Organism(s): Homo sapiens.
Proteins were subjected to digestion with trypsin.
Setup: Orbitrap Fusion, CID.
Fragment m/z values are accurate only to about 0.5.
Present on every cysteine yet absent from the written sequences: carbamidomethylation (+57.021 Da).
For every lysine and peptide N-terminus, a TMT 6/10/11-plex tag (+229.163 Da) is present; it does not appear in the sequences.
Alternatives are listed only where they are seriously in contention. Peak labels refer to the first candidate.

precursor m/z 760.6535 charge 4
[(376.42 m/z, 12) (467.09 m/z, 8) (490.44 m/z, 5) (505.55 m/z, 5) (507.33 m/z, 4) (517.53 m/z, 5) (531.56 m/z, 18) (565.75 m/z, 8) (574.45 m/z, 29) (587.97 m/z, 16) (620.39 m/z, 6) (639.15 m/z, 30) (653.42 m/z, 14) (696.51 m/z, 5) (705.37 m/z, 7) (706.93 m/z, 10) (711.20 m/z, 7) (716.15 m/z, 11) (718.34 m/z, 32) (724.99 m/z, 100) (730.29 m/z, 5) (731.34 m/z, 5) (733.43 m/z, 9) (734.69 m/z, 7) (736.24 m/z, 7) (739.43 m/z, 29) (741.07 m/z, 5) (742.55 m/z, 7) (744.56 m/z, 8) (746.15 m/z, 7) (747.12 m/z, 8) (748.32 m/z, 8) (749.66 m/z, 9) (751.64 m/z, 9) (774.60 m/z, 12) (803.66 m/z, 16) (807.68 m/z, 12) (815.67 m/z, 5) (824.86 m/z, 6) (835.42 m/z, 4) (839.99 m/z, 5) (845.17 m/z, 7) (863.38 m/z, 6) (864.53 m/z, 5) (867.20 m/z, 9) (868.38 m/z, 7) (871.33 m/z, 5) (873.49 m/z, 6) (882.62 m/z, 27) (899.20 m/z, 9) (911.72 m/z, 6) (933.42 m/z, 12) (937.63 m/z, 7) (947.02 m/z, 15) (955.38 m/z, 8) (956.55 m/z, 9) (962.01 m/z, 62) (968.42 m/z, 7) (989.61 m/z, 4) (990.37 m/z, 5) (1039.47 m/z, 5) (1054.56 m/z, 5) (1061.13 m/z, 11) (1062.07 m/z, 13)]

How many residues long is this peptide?
19 amino acid residues.

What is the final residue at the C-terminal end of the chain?
Lysine [K].

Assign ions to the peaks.
376.42: y(1), 507.33: y(2), 620.39: y(3), 749.66: y(4), 574.45: y(7)(2+), 639.15: y(8)(2+), 696.51: y(9)(2+), 747.12: y(10)(2+), 990.37: y(14)(2+), 1054.56: y(15)(2+), 467.09: b(4)(2+), 531.56: b(5)(2+), 587.97: b(6)(2+), 653.42: b(7)(2+), 718.34: b(8)(2+), 774.60: b(9)(2+), 882.62: b(11)(2+), 947.02: b(12)(2+), 807.68: b(16)(3+), 490.44: y(2)-17, 803.66: b(3) or y(11)(2+)

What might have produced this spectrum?
DKTEELMELTDEQRNELMK 0.99

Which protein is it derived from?
Ubiquitin carboxyl-terminal hydrolase 47 (USP47, Q96K76), residues 1319 to 1337.